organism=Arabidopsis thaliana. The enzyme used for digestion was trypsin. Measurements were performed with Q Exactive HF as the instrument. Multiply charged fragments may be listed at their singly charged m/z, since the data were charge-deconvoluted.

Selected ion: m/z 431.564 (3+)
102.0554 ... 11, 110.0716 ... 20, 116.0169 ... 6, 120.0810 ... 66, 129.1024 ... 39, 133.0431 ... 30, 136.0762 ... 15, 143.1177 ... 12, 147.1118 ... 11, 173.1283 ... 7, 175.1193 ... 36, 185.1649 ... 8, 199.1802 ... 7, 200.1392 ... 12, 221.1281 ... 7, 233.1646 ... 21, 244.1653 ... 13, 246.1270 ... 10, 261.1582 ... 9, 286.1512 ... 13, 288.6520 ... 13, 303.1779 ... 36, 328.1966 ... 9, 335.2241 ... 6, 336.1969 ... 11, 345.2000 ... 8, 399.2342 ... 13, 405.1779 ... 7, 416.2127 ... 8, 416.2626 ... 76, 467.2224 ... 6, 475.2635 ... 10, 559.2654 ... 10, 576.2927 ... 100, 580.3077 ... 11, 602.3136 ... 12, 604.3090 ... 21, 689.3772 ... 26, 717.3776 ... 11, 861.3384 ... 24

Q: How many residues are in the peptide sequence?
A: The peptide is 10 residues long.

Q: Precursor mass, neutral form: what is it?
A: 1291.670 Da; that is (m/z − 1.00728) times 3.

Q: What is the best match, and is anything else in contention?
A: AKQFELC[+57.0215]LQR
ID confidence: 99%
Close rivals: none

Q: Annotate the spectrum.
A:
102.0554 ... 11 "imm(E)", 110.0716 ... 20 "?", 116.0169 ... 6 "?", 120.0810 ... 66 "imm(F)", 129.1024 ... 39 "?", 133.0431 ... 30 "imm(C(cam))", 136.0762 ... 15 "?", 143.1177 ... 12 "?", 147.1118 ... 11 "?", 173.1283 ... 7 "?", 175.1193 ... 36 "y1", 185.1649 ... 8 "?", 199.1802 ... 7 "?", 200.1392 ... 12 "b2", 221.1281 ... 7 "?", 233.1646 ... 21 "?", 244.1653 ... 13 "?", 246.1270 ... 10 "?", 261.1582 ... 9 "?", 286.1512 ... 13 "y2-NH3", 288.6520 ... 13 "y4²⁺", 303.1779 ... 36 "y2", 328.1966 ... 9 "b3", 335.2241 ... 6 "?", 336.1969 ... 11 "?", 345.2000 ... 8 "?", 399.2342 ... 13 "y3-NH3", 405.1779 ... 7 "int(QFE)", 416.2127 ... 8 "?", 416.2626 ... 76 "y3", 467.2224 ... 6 "?", 475.2635 ... 10 "b4", 559.2654 ... 10 "y4-NH3", 576.2927 ... 100 "y4", 580.3077 ... 11 "?", 602.3136 ... 12 "y9-H2O²⁺", 604.3090 ... 21 "b5", 689.3772 ... 26 "y5", 717.3776 ... 11 "?", 861.3384 ... 24 "?"

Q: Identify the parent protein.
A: GLABROUS1 enhancer-binding protein-like (GEBPL, Q9SB42), residues 342 to 351 (other genes whose proteins hold it: 1).

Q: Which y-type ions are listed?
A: y1, y2, y3, y4 and y5.